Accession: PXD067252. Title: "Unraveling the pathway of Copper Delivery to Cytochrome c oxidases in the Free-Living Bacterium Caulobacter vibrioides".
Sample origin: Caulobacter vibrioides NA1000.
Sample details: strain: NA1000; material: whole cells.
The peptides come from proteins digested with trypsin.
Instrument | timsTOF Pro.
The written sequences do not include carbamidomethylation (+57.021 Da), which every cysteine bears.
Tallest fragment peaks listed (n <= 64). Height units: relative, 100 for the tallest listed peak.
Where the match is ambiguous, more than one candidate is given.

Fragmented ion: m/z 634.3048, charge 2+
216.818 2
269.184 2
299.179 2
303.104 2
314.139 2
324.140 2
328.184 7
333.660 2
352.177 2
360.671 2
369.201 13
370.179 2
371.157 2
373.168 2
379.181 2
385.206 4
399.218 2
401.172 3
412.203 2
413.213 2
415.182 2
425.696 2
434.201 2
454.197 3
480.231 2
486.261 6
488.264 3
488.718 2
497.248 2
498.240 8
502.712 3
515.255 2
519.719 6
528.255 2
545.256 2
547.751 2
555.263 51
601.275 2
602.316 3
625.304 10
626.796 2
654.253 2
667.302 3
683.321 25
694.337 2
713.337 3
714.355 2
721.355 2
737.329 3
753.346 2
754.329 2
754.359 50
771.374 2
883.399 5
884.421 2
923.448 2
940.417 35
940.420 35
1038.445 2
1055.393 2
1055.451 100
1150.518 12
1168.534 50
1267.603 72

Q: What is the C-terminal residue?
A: R, arginine.

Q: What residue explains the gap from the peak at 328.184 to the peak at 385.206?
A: The gap comes to 57.022. The residue that fits is glycine (G), residue mass 57.021.

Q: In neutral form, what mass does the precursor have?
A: It comes to 1266.595 Da, via (m/z − 1.00728) × 2.

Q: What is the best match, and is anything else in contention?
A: VLDGEAQGEGHR 99%

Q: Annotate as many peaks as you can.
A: b3 at 328.184 | y3-NH3 at 352.177 | y3 at 369.201 | b4 at 385.206 | internal LDGE at 415.182 | y4-H2O at 480.231 | y4 at 498.240 | y10-NH3^2 at 519.719 | y5 at 555.263 | precursor-H2O^2 at 625.304 | y6 at 683.321 | y7-NH3 at 737.329 | b8-NH3 at 753.346 | y7 at 754.359 | y8 at 883.399 | y9 at 940.420 | y10 at 1055.451 | y11-H2O at 1150.518 | y11 at 1168.534 | precursor at 1267.603

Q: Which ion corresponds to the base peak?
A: At m/z 1055.451: y10, corresponding to the last 10 residues (DGEAQGEGHR), charge 1+.

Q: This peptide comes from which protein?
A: Sphingosine kinase/diacylglycerol kinase-related protein (CCNA_01218, A0A0H3C600), residues 220 to 231.

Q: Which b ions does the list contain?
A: b3 and b4.